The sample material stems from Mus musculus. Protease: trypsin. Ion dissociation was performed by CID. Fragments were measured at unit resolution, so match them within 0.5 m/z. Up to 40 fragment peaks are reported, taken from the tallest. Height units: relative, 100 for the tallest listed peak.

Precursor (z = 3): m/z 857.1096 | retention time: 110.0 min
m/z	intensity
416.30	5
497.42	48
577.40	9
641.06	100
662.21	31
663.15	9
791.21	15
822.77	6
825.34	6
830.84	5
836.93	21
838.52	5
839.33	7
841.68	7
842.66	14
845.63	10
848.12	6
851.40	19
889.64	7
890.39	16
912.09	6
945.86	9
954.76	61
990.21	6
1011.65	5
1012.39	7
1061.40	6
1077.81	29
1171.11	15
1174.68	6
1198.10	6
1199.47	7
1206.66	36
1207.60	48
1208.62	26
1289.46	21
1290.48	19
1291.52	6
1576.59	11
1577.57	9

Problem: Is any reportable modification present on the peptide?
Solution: Yes, it bears a TMT 6/10/11-plex tag on the N-terminus and a TMT 6/10/11-plex tag on K18.

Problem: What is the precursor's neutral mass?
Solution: The neutral mass is 2568.307 Da, from (m/z − 1.00728) × 3.

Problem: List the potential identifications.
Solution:
- [TMT6plex]-WMDEAQALDTADRFINSK[TMT6plex], high

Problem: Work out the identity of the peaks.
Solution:
416.30	b1
497.42	y6 2+
577.40	y3
641.06	y9 2+
662.21	b3
663.15	b3 13C
791.21	b4
845.63	y13-H2O 2+
851.40	prec-H2O 3+
890.39	y14 2+
945.86	y15-NH3 2+ or y15-H2O 2+
954.76	y15 2+
990.21	b6
1012.39	y16 2+
1061.40	b7
1077.81	y17 2+
1289.46	b9
1290.48	b9 13C
1576.59	b12
1577.57	b12 13C